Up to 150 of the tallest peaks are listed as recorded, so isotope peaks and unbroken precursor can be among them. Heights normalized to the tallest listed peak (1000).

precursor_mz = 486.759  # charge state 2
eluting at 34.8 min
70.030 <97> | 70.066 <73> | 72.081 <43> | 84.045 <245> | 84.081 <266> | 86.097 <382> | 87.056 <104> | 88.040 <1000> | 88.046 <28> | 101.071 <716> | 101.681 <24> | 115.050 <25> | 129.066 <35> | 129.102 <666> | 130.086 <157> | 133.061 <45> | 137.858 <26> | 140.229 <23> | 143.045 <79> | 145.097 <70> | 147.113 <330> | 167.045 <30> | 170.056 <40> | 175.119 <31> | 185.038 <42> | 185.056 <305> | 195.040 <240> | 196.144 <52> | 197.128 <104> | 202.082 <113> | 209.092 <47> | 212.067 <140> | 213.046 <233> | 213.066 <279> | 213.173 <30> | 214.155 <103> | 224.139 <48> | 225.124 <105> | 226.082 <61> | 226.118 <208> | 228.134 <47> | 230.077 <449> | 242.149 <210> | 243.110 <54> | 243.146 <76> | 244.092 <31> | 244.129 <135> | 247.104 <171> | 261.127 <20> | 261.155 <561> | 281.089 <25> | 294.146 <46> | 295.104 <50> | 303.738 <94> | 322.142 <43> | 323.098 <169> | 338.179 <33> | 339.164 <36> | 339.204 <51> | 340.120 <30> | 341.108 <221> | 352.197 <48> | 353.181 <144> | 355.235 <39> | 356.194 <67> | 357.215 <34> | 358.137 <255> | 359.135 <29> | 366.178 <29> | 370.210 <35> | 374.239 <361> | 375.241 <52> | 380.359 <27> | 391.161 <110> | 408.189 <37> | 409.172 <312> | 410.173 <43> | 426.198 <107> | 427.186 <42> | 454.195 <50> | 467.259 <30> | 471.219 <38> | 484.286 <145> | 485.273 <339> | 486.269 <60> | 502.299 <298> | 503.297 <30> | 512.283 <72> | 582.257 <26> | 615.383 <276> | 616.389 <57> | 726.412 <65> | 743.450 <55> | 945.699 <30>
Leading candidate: DNQIQLNK - 0.99
PTMs: none; Chemical formula: C40H69N13O15; Calculated monoisotopic mass: 971.5036 Da; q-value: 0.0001; Species: Fructobacillus tropaeoli; Observed mass: 971.503 Da; Stretches of unproven order: D1-N2
Peak assignments:
  147.113 y1 +K
  261.155 y2 +N
  374.239 y3 +L
  502.299 y4 +Q
  615.383 y5 +I
  743.450 y6 +Q
  230.077 b2 +DN
  358.137 b3 +Q
  471.219 b4 +I
  129.102 y1-H2O
  130.086 y1-NH3
  243.146 y2-H2O
  244.129 y2-NH3
  357.215 y3-NH3
  484.286 y4-H2O
  726.412 y6-NH3
  212.067 b2-H2O
  340.120 b3-H2O
  341.108 b3-NH3
  454.195 b4-NH3
  582.257 b5-NH3
  88.040 a1
  202.082 a2
  214.155 QI-CO internal
  228.134 LN internal
  242.149 QI internal
  243.110 NQ internal
  355.235 IQL internal
  356.194 NQI internal
  370.210 QIQ internal
  84.045 imm(Q-NH3)
  84.081 imm(K-NH3)
  86.097 imm(L/I)
  87.056 imm(N)
  101.071 imm(Q)
  375.241 y3+i
  616.389 y5+i

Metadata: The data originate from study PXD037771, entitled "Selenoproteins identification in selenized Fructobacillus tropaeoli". The sample was prepared from Fructobacillus tropaeoli. The sample: strain: CRL 2034; material: cell-free extract; medium: MRSf; time: 24 h growth; extract: size-exclusion chromatography selenium peak fraction, trypsin digest. Cleaved with trypsin. Acquisition: HCD on Q Exactive HF.